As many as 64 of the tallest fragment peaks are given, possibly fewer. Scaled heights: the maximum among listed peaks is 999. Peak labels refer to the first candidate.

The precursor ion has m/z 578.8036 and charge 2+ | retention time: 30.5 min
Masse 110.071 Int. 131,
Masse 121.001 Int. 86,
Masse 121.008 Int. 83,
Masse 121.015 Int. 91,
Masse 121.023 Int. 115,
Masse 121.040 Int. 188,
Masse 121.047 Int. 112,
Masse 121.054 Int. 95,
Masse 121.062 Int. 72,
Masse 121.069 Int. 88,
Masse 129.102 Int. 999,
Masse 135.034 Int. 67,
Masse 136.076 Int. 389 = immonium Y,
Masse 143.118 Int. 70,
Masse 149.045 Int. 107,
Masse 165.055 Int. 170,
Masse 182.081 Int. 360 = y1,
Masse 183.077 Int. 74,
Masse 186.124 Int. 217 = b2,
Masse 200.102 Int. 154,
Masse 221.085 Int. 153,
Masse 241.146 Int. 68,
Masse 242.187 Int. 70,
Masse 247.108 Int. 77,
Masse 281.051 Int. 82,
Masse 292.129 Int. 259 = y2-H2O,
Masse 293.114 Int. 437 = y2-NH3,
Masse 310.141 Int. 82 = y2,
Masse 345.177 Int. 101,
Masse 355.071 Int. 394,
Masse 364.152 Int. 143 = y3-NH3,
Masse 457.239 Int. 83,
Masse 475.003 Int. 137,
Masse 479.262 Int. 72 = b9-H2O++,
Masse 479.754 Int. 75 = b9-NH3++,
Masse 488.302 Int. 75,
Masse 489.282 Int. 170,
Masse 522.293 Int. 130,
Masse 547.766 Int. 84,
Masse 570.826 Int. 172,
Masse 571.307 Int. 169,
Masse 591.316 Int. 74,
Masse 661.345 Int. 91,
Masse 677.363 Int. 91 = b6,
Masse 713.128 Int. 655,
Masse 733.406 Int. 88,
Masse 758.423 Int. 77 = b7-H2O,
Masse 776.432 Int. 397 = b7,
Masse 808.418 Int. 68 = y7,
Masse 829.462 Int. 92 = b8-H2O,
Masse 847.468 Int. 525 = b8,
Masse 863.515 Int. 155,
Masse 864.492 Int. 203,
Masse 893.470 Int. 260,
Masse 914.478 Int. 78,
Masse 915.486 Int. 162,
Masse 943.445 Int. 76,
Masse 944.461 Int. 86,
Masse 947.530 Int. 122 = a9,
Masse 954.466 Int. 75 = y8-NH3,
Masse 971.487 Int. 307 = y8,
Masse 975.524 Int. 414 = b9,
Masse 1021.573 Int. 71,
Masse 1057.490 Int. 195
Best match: GKYKEAVAQY, almost certain, 99%
Mods: none; Formula: C53H81N13O16; Mass error: +0.2 ppm; Intensity explained: 38%; Bonds covered: 6 of 9; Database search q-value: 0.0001; From protein: Superkiller complex protein 3 (SKIC3, Q6PGP7); Position in protein: 646-655; Observed mass: 1155.593 Da

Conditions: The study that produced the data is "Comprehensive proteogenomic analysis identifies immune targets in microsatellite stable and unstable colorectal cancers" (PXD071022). Sample species: Homo sapiens. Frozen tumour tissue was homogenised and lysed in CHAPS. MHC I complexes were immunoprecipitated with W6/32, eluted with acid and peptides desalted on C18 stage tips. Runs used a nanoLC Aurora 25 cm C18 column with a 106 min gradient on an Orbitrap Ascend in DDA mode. Sample details: material: primary tumor tissue (colon); clinical group: colorectal adenocarcinoma; extract: HLA class I peptides (W6/32 immunoprecipitation). Sample preparation did not include digestion with a protease. What were the spectra measured on? Orbitrap Ascend.